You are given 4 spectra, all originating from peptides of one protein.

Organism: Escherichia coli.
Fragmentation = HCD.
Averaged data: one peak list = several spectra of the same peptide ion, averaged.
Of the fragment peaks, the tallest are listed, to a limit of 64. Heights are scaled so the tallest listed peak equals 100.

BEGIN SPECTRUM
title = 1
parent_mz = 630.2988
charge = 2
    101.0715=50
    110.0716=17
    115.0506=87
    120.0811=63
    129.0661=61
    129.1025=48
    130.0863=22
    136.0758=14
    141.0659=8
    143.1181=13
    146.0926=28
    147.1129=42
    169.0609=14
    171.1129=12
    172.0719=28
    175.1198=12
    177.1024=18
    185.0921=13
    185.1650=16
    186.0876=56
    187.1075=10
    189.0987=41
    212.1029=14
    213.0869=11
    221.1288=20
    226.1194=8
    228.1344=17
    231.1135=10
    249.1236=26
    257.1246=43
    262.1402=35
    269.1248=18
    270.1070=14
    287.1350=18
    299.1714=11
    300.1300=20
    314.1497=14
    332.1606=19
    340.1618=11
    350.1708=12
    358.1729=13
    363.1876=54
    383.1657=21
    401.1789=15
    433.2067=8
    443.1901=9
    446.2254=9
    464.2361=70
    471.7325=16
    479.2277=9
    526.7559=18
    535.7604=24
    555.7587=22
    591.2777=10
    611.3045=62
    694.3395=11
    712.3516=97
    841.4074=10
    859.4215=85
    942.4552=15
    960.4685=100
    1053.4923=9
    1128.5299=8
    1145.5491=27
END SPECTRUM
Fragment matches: 147.1129 (y1 +K), 262.1402 (y2 +D), 363.1876 (y3 +T), 464.2361 (y4 +T), 611.3045 (y5 +F), 712.3516 (y6 +T), 859.4215 (y7 +F), 960.4685 (y8 +T), 1145.5491 (y10 +GQ), 115.0506 (b1 +[Carbamyl]-A), 172.0719 (b2 +G), 300.1300 (b3 +Q), 401.1789 (b4 +T), 129.1025 (y1-H2O), 130.0863 (y1-NH3), 446.2254 (y4-H2O), 694.3395 (y6-H2O), 841.4074 (y7-H2O), 942.4552 (y8-H2O), 471.7325 (y8-H2O^2+), 535.7604 (y9-H2O^2+), 1128.5299 (y10-NH3), 383.1657 (b4-H2O), 186.0876 (internal GQ), 221.1288 (internal TF-CO), 231.1135 (internal TF-H2O), 249.1236 (internal TF), 269.1248 (internal GQT-H2O), 287.1350 (internal GQT), 332.1606 (internal TFT-H2O), 350.1708 (internal TFT), 101.0715 (Q immonium), 120.0811 (F immonium)
Best match: [Carbamyl]-AGQTFTFTTDK
ID confidence: 99%

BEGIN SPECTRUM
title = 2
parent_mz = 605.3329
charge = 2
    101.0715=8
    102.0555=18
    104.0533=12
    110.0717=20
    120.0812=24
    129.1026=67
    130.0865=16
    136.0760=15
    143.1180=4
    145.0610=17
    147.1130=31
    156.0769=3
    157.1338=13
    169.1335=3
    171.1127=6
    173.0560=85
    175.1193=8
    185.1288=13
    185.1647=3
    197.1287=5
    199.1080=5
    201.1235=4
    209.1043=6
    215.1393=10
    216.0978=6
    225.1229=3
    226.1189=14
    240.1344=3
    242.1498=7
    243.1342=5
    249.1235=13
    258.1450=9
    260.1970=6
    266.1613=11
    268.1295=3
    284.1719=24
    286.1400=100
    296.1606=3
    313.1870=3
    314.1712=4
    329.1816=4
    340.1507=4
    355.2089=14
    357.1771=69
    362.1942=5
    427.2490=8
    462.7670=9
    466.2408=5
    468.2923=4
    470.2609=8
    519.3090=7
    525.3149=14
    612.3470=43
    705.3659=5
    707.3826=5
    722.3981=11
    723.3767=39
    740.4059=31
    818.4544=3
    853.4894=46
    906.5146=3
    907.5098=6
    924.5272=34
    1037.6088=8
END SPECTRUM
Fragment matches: 147.1130 (y1 +K), 284.1719 (y2 +H), 355.2089 (y3 +A), 468.2923 (y4 +L), 525.3149 (y5 +G), 612.3470 (y6 +S), 740.4059 (y7 +Q), 853.4894 (y8 +L), 427.2490 (y8^2+), 924.5272 (y9 +A), 462.7670 (y9^2+), 1037.6088 (y10 +L), 519.3090 (y10^2+), 173.0560 (b1 +[Carbamyl]-E), 286.1400 (b2 +L), 357.1771 (b3 +A), 470.2609 (b4 +L), 129.1026 (y1-H2O), 130.0865 (y1-NH3), 266.1613 (y2-H2O), 722.3981 (y7-H2O), 723.3767 (y7-NH3), 362.1942 (y7-NH3^2+), 906.5146 (y9-H2O), 268.1295 (b2-H2O), 145.0610 (a1), 258.1450 (a2), 329.1816 (a3), 143.1180 (internal GL-CO), 157.1338 (internal LA-CO), 171.1127 (internal GL), 185.1288 (internal LA), 209.1043 (internal AH), 216.0978 (internal QS), 242.1498 (internal LQ), 313.1870 (internal ALQ), 101.0715 (Q immonium), 102.0555 (E immonium), 110.0717 (H immonium)
Best match: [Carbamyl]-ELALQSGLAHK
ID confidence: 99%

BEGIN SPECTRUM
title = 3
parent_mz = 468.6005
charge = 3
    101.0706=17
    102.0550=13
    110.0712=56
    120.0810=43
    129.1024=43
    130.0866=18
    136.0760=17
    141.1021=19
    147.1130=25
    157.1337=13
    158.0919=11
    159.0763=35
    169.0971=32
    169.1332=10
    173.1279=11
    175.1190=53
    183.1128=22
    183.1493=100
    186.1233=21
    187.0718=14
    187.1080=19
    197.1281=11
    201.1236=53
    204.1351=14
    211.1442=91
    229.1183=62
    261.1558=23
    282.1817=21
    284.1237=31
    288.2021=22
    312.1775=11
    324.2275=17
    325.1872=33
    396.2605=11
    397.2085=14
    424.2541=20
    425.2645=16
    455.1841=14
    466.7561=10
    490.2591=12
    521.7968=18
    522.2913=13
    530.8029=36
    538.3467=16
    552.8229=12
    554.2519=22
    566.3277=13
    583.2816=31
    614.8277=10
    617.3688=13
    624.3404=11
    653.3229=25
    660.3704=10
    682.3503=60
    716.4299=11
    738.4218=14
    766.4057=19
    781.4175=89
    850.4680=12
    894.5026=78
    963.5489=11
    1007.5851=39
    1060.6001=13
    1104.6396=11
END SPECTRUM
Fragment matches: 169.0971 (y1 +K-[Cation:Na]), 583.2816 (y6), 682.3503 (y7 +V), 781.4175 (y8 +V), 894.5026 (y9 +I), 1007.5851 (y10 +L), 1104.6396 (y11 +P), 552.8229 (y11^2+), 229.1183 (b2 +LD), 397.2085 (b4 +AP), 201.1236 (a2), 282.1817 (internal APL), 284.1237 (internal DAP), 324.2275 (internal PLI), 101.0706 (Q immonium)
Best match: LDAPLIVVATQGGK, carrying a sodium ion in place of a proton (+21.982 Da) at an undetermined site
ID confidence: 99%

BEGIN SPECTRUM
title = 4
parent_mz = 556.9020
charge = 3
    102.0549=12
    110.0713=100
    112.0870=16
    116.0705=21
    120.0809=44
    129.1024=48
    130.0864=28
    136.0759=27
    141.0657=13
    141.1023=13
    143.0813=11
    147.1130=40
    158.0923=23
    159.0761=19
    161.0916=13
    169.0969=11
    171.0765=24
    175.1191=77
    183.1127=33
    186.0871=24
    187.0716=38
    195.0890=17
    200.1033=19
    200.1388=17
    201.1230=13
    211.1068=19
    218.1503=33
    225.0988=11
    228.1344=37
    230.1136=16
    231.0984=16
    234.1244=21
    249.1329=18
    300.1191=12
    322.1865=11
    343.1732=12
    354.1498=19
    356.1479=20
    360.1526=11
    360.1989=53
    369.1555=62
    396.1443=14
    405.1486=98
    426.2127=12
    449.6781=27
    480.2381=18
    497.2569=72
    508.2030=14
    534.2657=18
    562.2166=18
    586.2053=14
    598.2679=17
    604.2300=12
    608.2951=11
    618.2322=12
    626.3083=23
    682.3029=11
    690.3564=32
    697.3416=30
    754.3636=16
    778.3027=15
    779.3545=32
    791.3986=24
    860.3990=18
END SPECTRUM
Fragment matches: 175.1191 (y1 +R), 360.1989 (y3 +GQ), 497.2569 (y4 +H), 249.1329 (y4^2+), 626.3083 (y5 +E), 697.3416 (y6 +A), 860.3990 (y7 +Y), 604.2300 (y10^2+ +HGD[Cation:K]), 778.3027 (y13^2+ +NFS), 228.1344 (b2 +LN), 405.1486 (b7^2+), 158.0923 (y1-NH3), 343.1732 (y3-NH3), 480.2381 (y4-NH3), 608.2951 (y5-H2O), 211.1068 (b2-NH3), 396.1443 (b7-H2O^2+), 200.1388 (a2), 186.0871 (internal GQ), 195.0890 (internal HG), 225.0988 (internal SH), 102.0549 (E immonium), 110.0713 (H immonium), 112.0870 (R-NH3 immonium), 120.0809 (F immonium), 136.0759 (Y immonium)
Best match: LNFSHGDYAEHGQR, carrying a potassium ion in place of a proton (+37.956 Da) at an undetermined site
ID confidence: 99%

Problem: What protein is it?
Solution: Pyruvate kinase I (pykF, P0AD61).

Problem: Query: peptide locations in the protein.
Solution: LNFSHGDYAEHGQR (33-46), AGQTFTFTTDK (87-97), LDAPLIVVATQGGK (369-382), ELALQSGLAHK (435-445).

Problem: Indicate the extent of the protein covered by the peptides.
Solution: 11% coverage, from 50 of 470 residues.